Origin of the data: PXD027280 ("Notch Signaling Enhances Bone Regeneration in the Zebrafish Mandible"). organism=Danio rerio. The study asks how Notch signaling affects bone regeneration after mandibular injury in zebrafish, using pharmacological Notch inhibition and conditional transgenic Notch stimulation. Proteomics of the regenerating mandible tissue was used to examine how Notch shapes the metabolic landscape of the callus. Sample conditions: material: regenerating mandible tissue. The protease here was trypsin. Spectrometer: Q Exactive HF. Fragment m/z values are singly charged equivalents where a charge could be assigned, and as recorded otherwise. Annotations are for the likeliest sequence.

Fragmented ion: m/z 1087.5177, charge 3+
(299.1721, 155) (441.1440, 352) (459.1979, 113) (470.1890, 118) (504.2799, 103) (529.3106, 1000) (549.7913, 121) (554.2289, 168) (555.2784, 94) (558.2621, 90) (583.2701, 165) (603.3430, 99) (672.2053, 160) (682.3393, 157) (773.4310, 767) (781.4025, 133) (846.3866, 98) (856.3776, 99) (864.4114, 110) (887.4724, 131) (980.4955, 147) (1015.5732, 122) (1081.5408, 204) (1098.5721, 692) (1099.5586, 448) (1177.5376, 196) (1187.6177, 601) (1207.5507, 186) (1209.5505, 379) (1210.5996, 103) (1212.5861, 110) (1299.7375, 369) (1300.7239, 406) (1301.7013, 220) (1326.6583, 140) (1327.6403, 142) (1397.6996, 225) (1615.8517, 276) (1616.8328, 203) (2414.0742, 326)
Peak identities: y5 529.3106, y7 773.4310, y10 1098.5721, y13 1397.6996, y10-NH3 1081.5408, int PDEQI 583.2701, int PDEQIV 682.3393, b3 299.1721, b9 980.4955, y12 1326.6583, y8 887.4724, y10²⁺ 549.7913, int PDEQ 470.1890, b8-NH3 864.4114, b11 1210.5996
Top candidate: QGIPDEQIVVMM[Oxidation]YDDIANNPNNPFPGSIR, low, 50% / QGIPDEQIVVM[Oxidation]MYDDIANNPNNPFPGSIR, low, 40%
Same sequence; the site is what is uncertain.
Measured neutral mass: 3259.531 Da